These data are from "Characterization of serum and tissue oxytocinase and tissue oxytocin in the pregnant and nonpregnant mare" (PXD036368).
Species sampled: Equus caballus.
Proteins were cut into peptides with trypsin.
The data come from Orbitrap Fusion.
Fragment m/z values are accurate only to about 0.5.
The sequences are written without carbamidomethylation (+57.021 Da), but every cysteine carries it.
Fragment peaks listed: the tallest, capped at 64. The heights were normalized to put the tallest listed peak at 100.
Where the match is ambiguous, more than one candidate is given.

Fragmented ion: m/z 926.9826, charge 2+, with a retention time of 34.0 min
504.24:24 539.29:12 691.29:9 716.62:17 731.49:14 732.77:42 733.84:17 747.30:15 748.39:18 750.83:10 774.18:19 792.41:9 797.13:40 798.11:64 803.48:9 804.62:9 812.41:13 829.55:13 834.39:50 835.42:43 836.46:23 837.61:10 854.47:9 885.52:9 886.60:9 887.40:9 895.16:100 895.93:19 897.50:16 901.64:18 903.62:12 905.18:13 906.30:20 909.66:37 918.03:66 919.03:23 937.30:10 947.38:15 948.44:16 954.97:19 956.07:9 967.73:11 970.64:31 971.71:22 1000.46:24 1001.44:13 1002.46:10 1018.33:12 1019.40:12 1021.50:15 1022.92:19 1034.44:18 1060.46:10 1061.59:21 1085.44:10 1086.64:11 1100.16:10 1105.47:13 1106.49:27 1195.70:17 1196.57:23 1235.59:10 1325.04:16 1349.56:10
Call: KTM(+15.99)QLTISDLESTLEK
P(correct): 0.90
Mods: oxidation on M3
Molecular formula: C78H137N19O30S
Precursor error: +0.4 ppm
Explained intensity: 13%
Observed mass: 1851.951 Da
Peak annotations: 691.29: a6, 732.77: b13²⁺, 812.41: y14²⁺, 918.03: precursor-H2O²⁺, 1021.50: y9, 1034.44: b9, 1235.59: y11